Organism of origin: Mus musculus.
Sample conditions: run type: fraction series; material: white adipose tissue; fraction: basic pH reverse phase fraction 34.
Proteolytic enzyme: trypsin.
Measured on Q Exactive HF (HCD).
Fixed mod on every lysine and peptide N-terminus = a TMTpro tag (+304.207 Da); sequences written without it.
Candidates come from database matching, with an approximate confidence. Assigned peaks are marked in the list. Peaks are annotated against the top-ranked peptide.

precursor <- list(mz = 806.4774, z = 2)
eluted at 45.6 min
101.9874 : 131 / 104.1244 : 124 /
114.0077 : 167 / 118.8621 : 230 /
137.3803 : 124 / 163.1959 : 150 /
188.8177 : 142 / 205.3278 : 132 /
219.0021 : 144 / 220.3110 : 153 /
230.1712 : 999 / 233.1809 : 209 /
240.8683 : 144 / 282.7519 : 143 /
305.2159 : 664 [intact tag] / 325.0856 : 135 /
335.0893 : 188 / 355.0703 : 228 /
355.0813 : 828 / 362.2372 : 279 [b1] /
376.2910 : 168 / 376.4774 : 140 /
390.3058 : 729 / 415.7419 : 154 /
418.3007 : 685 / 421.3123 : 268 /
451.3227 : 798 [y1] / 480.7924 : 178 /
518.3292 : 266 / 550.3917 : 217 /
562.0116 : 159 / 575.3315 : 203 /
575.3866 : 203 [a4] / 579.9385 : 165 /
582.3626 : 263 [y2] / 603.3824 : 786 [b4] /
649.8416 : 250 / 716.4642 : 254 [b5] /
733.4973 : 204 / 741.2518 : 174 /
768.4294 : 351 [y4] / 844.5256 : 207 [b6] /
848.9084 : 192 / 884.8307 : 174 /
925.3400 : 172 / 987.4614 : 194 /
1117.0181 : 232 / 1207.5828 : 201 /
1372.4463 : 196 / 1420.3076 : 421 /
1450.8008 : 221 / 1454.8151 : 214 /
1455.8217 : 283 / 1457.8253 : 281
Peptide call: GIGALQGEMK
Estimated confidence: 99%
Error: +5.7 ppm; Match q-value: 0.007; Observed mass: 1610.940 Da; Order taken from the database: I2-A4, G7-E8